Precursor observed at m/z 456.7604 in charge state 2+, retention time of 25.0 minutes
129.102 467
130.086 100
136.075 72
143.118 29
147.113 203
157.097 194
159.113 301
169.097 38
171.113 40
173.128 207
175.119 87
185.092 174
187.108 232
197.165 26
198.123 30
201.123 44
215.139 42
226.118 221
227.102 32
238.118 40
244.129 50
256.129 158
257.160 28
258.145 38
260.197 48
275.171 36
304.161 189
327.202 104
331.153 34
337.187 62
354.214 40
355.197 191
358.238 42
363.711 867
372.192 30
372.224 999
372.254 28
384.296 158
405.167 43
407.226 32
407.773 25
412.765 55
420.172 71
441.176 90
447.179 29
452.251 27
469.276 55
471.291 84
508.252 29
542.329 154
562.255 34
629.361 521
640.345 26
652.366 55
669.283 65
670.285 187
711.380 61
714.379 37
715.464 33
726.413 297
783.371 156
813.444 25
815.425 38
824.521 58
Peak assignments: y1 +K at 147.113 | y2 +Q at 275.171 | y3 +P at 372.224 | y4 +V at 471.291 | y5 +A at 542.329 | y6 +S at 629.361 | y7 +P at 726.413 | y7²⁺ at 363.711 | y8 +S at 813.444 | y8²⁺ at 407.226 | b2 +VS at 187.108 | y1-H2O at 129.102 | y1-NH3 at 130.086 | y2-H2O at 257.160 | y2-NH3 at 258.145 | y3-H2O at 354.214 | y3-NH3 at 355.197 | b2-H2O at 169.097 | a2 at 159.113 | internal AV-CO at 143.118 | internal SP-CO at 157.097 | internal AV at 171.113 | internal SP at 185.092 | internal PQ-CO at 198.123 | internal PQ at 226.118 | internal PSA-H2O at 238.118 | internal PSA at 256.129 | internal PSAVP at 452.251
Suggested sequence: VSPSAVPQK (confident, 99%)
Formula: C40H69N11O13 | Monoisotopic mass: 911.5076 Da | Matched intensity: 70% | Order taken from the database: none

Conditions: The sample analysed here came from Marchantia polymorpha. Peptides were produced with trypsin as the protease. The instrument was Orbitrap Exploris 480, and the fragmentation method was HCD.